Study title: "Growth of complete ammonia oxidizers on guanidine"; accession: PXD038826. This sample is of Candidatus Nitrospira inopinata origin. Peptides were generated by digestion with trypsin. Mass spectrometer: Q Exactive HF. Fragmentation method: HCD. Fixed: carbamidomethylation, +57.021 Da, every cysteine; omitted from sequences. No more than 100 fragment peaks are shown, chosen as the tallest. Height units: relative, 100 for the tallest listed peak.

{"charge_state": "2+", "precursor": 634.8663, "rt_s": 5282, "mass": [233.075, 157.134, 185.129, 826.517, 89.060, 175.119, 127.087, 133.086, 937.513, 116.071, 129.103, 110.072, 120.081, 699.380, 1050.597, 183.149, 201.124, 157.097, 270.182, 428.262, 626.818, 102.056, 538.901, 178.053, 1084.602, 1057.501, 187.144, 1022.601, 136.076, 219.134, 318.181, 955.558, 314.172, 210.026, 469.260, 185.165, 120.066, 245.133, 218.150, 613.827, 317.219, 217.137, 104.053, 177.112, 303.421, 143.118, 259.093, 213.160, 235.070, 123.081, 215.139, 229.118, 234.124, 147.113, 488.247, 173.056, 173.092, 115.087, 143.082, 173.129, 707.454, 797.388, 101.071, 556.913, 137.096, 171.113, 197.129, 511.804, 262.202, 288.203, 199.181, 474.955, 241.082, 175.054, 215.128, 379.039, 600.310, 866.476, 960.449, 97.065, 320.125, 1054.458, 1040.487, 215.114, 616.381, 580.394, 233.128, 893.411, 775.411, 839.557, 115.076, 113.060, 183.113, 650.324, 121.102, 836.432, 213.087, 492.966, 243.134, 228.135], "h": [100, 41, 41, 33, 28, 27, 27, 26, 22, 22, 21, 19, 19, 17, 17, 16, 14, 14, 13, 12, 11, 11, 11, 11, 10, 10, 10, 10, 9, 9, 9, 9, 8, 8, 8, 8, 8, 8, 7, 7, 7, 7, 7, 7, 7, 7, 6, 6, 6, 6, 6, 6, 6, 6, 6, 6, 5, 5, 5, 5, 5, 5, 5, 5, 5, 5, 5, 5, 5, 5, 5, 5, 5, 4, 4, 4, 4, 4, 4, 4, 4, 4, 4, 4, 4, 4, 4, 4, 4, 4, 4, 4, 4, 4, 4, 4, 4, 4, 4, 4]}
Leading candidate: ALEEPIRQIVT
Match confidence: 0.99
Alternatives: -
Modified residues: none
Elemental formula: C56H97N15O18
Theoretical neutral mass: 1267.7136 Da
Precursor mass error: +3.5 ppm
Explained intensity: 25%
Cleavages seen: 7 of 10
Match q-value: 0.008
Protein match: Chaperonin GroEL (groEL, A0A0S4KTZ1)
Residues: 445-455
Species: Candidatus Nitrospira
Observed mass: 1267.718 Da
Termini: one end was not made by the enzyme
Stretches of unproven order: A1-L2, P5-I6, R7-Q8
Annotation:
immonium Q	101.071
y1-18	102.056
y1	120.066
a2	157.134
b2	185.129
y2-18	201.124
y2	219.134
b3	314.172
b8^2	469.260
y5	616.381
internal-PIRQIV	707.454
y7	826.517
b8	937.513
y8	955.558
a9	1022.601
b9	1050.597
y9	1084.602